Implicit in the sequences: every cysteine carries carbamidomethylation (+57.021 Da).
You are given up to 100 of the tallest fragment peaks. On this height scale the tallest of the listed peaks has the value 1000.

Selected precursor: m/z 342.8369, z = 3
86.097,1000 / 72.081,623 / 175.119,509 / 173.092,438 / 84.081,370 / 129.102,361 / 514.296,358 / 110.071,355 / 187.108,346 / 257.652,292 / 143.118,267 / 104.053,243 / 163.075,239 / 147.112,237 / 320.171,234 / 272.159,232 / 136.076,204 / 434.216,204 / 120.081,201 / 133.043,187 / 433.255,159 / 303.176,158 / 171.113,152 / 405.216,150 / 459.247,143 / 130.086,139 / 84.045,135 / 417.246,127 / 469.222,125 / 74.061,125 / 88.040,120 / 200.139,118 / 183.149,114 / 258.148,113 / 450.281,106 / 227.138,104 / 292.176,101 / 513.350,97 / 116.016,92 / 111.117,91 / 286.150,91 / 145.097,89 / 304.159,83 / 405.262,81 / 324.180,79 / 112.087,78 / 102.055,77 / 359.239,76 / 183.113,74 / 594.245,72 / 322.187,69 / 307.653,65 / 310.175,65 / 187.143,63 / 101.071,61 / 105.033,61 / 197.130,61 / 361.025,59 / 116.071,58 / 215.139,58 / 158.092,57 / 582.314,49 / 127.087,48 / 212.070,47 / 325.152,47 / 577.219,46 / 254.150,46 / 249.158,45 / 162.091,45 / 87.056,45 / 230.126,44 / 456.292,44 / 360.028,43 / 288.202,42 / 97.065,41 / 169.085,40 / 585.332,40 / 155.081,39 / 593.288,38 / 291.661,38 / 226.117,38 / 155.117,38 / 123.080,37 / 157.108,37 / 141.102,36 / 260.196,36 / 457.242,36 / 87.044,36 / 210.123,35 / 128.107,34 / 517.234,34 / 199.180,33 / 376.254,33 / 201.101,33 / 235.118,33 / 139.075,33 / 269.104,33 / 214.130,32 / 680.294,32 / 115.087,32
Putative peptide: RYLCMQR 0.99
Error: -1.0 ppm
Explained intensity: 30%
Cleavages seen: 5 of 6
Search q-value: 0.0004
Organism: Mus musculus
Fragment ions:
175.119 → y1
303.176 → y2
434.216 → y3
594.245 → y4
320.171 → b2
433.255 → b3
593.288 → b4
157.108 → y1-H2O
158.092 → y1-NH3
286.150 → y2-NH3
577.219 → y4-NH3
292.176 → a2
405.262 → a3
84.045 → imm Q-NH3
86.097 → imm L/I
101.071 → imm Q
104.053 → imm M
112.087 → imm R-NH3
133.043 → imm C(cam)
136.076 → imm Y

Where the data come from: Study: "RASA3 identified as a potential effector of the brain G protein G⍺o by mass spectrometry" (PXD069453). The sample was prepared from Mus musculus. Sample conditions: material: whole brain lysate immunoprecipitate; treatment: anti-Gαo IP, GTPγS; dose: 100 µM nucleotide; extract: gel plug in-gel tryptic digest. The peptides result from digestion with trypsin. Data acquired on Q Exactive Plus.